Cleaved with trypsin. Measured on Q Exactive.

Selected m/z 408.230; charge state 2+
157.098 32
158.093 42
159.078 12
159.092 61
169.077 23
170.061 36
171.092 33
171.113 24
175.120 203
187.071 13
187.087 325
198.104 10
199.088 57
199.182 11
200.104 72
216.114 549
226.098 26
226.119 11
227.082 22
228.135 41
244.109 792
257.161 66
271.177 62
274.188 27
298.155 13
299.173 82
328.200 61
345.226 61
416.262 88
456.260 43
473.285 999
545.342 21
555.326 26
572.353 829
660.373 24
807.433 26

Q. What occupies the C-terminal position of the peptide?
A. Arginine [R].

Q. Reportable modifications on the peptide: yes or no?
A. No reportable modification.

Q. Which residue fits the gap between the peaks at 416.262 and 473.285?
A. Spacing 57.023 -> glycine (G), residue mass 57.021.

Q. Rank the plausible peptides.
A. GWVGAAVR, probability 0.99

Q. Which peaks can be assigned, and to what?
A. int VG = 157.10 | y1-NH3 = 158.09 | immonium W = 159.09 | int AV = 171.11 | y1 = 175.12 | int GAA = 200.10 | a2 = 216.11 | b2-H2O = 226.10 | int VGA = 228.14 | b2 = 244.11 | y2-NH3 = 257.16 | y2 = 274.19 | int VGAA = 299.17 | y3-NH3 = 328.20 | y3 = 345.23 | y4 = 416.26 | y5-NH3 = 456.26 | y5 = 473.29 | y6-NH3 = 555.33 | y6 = 572.35

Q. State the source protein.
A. Mitochondrial carrier protein (THAPSDRAFT_25808, B8CG34, Thalassiosira pseudonana), residues 138 to 145.